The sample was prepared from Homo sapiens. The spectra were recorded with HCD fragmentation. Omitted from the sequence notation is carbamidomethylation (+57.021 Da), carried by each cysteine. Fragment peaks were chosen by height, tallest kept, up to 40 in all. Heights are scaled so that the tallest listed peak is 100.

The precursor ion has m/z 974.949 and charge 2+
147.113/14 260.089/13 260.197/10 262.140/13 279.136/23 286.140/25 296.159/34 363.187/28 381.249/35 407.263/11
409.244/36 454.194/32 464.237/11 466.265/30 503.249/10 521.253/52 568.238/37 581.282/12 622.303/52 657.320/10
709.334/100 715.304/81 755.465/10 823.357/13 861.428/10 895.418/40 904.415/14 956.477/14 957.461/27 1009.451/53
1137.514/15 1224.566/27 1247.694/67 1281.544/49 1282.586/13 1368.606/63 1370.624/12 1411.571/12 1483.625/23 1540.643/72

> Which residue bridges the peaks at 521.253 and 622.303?
The gap equals 101.050 and corresponds to threonine (T), which has a residue mass of 101.048.

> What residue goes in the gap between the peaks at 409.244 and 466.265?
The peaks are 57.021 apart, matching glycine (G) with residue mass 57.021.

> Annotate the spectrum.
y1 (147.11) | y2 (262.14) | y3 (363.19) | y4 (464.24) | y5 (521.25) | y6 (622.30) | y7 (709.33) | y8 (895.42) | y9 (1009.45) | y10 (1137.51) | y11 (1224.57) | y13 (1368.61) | y14 (1483.63) | y15 (1540.64) | b3 (296.16) | b4 (409.24) | b5 (466.27) | b6 (581.28) | y5-H2O (503.25) | b3-NH3 (279.14) | a4 (381.25) | int. GDS (260.09) | int. LGD (286.14)

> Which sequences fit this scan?
[Gln->pyro-Glu]-QALLGDSGSQNWSTGTTDK, high, 99%

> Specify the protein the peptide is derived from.
Syntaxin-6 (STX6, O43752), residues 121 to 139.

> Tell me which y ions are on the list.
y1, y2, y3, y4, y5, y6, y7, y8, y9, y10, y11, y13, y14 and y15.